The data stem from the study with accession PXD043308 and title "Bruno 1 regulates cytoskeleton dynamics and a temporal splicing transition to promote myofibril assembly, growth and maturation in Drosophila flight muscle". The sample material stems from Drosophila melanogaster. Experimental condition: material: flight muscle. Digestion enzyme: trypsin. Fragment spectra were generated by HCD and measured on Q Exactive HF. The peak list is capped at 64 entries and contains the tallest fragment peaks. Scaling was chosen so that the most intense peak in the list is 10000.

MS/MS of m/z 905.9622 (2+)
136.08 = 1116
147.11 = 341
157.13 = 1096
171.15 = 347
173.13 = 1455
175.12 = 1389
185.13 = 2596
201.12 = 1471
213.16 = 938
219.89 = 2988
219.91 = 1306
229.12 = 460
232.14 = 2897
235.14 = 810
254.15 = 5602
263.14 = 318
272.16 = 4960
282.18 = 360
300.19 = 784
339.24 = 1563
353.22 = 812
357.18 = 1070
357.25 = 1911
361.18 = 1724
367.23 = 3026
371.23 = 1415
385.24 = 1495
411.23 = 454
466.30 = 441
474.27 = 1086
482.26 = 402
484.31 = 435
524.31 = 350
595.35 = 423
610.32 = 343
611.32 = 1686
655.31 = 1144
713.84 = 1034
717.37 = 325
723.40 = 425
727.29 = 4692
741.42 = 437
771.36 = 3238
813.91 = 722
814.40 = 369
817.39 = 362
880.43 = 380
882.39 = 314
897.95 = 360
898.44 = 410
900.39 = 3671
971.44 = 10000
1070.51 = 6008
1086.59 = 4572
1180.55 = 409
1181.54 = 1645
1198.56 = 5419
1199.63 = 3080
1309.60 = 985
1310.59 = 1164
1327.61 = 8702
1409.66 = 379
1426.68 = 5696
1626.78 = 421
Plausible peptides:
- LASIVEQVAEC[Carbamidomethyl]HLEGR [0.99]
Chemical formula: C76H127N23O26S
Share of listed intensity explained: 78%
Backbone bonds with an ion: 14 of 15
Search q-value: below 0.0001
Source protein: Delta-1-pyrroline-5-carboxylate synthase (P5CS, Q9VNW6)
Species: Drosophila melanogaster
Observed mass: 1809.910 Da
Marked peaks: {"a2+": 157.13, "int(SI-CO)": 173.13, "y1+": 175.12, "b2+": 185.13, "int(SI)": 201.12, "int(IV)": 213.16, "int(VE)": 229.12, "y2+": 232.14, "b3-H2O+": 254.15, "b3+": 272.16, "int(SIV-H2O)": 282.18, "int(SIV)": 300.19, "int(VEQ)": 357.18, "a4+": 357.25, "y3+": 361.18, "b4-H2O+": 367.23, "int(ASIV)": 371.23, "b4+": 385.24, "b5-H2O+": 466.30, "y4+": 474.27, "b5+": 484.31, "b6-H2O+": 595.35, "y5+": 611.32, "y11-H2O++": 655.31, "y12++": 713.84, "b7-H2O+": 723.40, "b7+": 741.42, "y6+": 771.36, "y14++": 813.91, "y7-H2O+": 882.39, "y7+": 900.39, "y8+": 971.44, "y9+": 1070.51, "y10-H2O+": 1180.55, "y10-NH3+": 1181.54, "y10+": 1198.56, "y11-H2O+": 1309.60, "y11-NH3+": 1310.59, "y11+": 1327.61, "y12-NH3+": 1409.66, "y12+": 1426.68, "y14+": 1626.78}